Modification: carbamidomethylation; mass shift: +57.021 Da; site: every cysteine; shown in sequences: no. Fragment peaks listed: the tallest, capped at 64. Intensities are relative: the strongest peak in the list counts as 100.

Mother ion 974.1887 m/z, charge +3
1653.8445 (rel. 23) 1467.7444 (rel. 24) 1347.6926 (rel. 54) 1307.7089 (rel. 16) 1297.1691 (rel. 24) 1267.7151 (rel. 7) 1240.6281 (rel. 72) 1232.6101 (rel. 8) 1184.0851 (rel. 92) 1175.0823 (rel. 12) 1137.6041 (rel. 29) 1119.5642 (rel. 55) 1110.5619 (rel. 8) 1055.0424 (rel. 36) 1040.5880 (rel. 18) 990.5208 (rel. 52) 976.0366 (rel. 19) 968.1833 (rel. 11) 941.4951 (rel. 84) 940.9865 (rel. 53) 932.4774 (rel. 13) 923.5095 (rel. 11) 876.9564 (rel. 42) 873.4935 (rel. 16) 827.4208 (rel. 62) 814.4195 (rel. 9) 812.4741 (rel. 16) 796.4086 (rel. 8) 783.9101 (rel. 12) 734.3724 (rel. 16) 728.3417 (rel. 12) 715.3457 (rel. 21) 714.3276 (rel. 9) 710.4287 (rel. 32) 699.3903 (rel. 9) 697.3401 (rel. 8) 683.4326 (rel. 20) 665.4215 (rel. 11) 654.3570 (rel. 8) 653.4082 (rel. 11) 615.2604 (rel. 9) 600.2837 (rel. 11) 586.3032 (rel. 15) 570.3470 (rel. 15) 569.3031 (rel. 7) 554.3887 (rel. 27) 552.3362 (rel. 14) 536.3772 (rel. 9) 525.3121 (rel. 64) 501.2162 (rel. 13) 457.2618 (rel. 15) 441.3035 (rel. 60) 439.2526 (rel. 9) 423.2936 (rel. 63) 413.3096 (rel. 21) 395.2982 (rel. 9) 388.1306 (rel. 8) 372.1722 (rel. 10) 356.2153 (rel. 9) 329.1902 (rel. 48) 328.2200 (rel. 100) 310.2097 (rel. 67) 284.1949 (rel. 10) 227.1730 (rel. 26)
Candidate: IITILEEEVQVSVCGLYTYGKPVPGR (confidence 99%)
Formula: C132H214N32O40S; Monoisotopic mass: 2919.5416 Da; Precursor error: +0.9 ppm; Share of listed intensity explained: 87%; Backbone bonds with an ion: 19 of 25; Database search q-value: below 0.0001; Source protein: Alpha-2-macroglobulin (A2M, Q7SIH1); Species: Bos taurus; Neutral mass: 2919.544 Da
Interpreted peaks:
1653.8445 (rel. 23)(y15) 1467.7444 (rel. 24)(y13) 1347.6926 (rel. 54)(y24++) 1307.7089 (rel. 16)(y12) 1297.1691 (rel. 24)(y23++) 1267.7151 (rel. 7)(b11) 1240.6281 (rel. 72)(y22++) 1232.6101 (rel. 8)(?) 1184.0851 (rel. 92)(y21++) 1175.0823 (rel. 12)(y21-H2O++) 1137.6041 (rel. 29)(y10) 1119.5642 (rel. 55)(y20++) 1110.5619 (rel. 8)(y20-H2O++) 1055.0424 (rel. 36)(y19++) 1040.5880 (rel. 18)(b9) 990.5208 (rel. 52)(y18++) 976.0366 (rel. 19)(?) 968.1833 (rel. 11)(p-H2O+++) 941.4951 (rel. 84)(y17++ isotope) 940.9865 (rel. 53)(y17++) 932.4774 (rel. 13)(y17-NH3++) 923.5095 (rel. 11)(b8-H2O) 876.9564 (rel. 42)(y16++) 873.4935 (rel. 16)(y8) 827.4208 (rel. 62)(y15++) 814.4195 (rel. 9)(?) 812.4741 (rel. 16)(b7) 796.4086 (rel. 8)(?) 783.9101 (rel. 12)(y14++) 734.3724 (rel. 16)(y13++) 728.3417 (rel. 12)(?) 715.3457 (rel. 21)(?) 714.3276 (rel. 9)(?) 710.4287 (rel. 32)(y7) 699.3903 (rel. 9)(?) 697.3401 (rel. 8)(?) 683.4326 (rel. 20)(b6) 665.4215 (rel. 11)(b6-H2O) 654.3570 (rel. 8)(y12++) 653.4082 (rel. 11)(y6) 615.2604 (rel. 9)(?) 600.2837 (rel. 11)(?) 586.3032 (rel. 15)(?) 570.3470 (rel. 15)(?) 569.3031 (rel. 7)(y10++) 554.3887 (rel. 27)(b5) 552.3362 (rel. 14)(?) 536.3772 (rel. 9)(b5-H2O) 525.3121 (rel. 64)(y5) 501.2162 (rel. 13)(internal LEEE) 457.2618 (rel. 15)(internal TILE) 441.3035 (rel. 60)(b4) 439.2526 (rel. 9)(?) 423.2936 (rel. 63)(b4-H2O) 413.3096 (rel. 21)(a4) 395.2982 (rel. 9)(?) 388.1306 (rel. 8)(?) 372.1722 (rel. 10)(?) 356.2153 (rel. 9)(internal ILE) 329.1902 (rel. 48)(y3) 328.2200 (rel. 100)(b3) 310.2097 (rel. 67)(b3-H2O) 284.1949 (rel. 10)(?) 227.1730 (rel. 26)(b2)

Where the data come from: Biological source: Mus musculus. Recorded for this sample: material: spleen macrophages; health: beta-thalassemia; genotype: Hbbth3/+ (heterozygous beta1/beta2 globin deletion). Proteins were digested with trypsin. The data come from timsTOF Pro 2.